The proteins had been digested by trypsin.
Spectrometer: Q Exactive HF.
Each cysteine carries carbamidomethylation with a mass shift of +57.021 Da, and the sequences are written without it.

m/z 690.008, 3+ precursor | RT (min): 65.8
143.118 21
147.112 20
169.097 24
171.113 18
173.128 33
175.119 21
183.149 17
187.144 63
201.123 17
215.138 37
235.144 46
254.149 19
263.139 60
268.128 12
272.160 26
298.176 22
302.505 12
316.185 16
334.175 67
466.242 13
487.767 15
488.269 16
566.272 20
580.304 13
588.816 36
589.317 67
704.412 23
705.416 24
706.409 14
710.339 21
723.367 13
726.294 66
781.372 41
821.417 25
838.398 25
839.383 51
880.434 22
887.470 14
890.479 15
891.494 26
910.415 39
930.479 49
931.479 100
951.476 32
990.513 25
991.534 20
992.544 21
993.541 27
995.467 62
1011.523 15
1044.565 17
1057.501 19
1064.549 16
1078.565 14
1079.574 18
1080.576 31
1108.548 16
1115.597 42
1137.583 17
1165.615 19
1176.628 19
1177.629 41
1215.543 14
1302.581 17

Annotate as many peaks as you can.
  726.294 y5
  839.383 y6
  910.415 y7
  169.097 b2
  175.119 y1
  566.272 y4
  1057.501 y8
  1302.581 y11
  1011.523 b10
  1215.543 y10

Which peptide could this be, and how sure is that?
APIIFSHSSAFALCNNYR [high]

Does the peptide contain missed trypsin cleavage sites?
There are none.

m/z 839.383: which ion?
m/z 839.383: y6, the last 6 residues (LCNNYR), charge 1+.

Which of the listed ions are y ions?
y1, y4, y5, y6, y7, y8, y10 and y11.

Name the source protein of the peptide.
Dipeptidase (100113490, A0A7M7QBC7), residues 251 to 268.